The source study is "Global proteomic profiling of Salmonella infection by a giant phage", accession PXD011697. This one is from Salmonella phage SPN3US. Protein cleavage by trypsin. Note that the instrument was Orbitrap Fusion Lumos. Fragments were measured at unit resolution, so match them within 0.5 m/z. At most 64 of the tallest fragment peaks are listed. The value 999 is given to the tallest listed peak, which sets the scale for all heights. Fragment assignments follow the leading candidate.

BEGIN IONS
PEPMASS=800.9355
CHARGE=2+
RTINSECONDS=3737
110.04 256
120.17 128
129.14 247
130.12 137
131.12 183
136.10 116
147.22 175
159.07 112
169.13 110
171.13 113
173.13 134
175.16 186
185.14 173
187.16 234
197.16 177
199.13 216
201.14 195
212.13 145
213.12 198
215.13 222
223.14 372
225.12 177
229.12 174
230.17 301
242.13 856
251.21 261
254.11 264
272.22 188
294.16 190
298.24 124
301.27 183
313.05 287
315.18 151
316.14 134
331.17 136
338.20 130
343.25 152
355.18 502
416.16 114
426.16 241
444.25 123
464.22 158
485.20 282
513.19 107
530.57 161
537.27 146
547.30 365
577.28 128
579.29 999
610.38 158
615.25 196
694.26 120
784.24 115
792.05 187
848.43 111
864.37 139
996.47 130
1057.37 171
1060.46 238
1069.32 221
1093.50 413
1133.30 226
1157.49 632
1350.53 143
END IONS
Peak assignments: 147.22 y_1 | 294.16 y_2 | 464.22 y_4 | 577.28 y_5 | 848.43 y_8 | 1060.46 y_10 | 1157.49 y_11 | 579.29 y_11^2+ | 215.13 b_2 | 272.22 b_3 | 343.25 b_4 | 444.25 b_5 | 129.14 y_1-H2O | 197.16 b_2-H2O | 254.11 b_3-H2O | 426.16 b_5-H2O | 187.16 a_2 | 315.18 a_4 | 416.16 a_5 | 513.19 a_6 | 610.38 a_7 | 792.05 precursor-H2O^2+
Best match: LTGATPPDTGILGIM(ox)K
ID confidence: 99%
Close rivals: none found
PTMs: oxidation on M15 | Chemical formula: C70H121N17O23S | Theoretical neutral mass: 1599.8542 Da | Error: +1.4 ppm | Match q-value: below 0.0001 | Residues the ladder does not order: L1-T2, P7-D8, T9-I11, G13-I14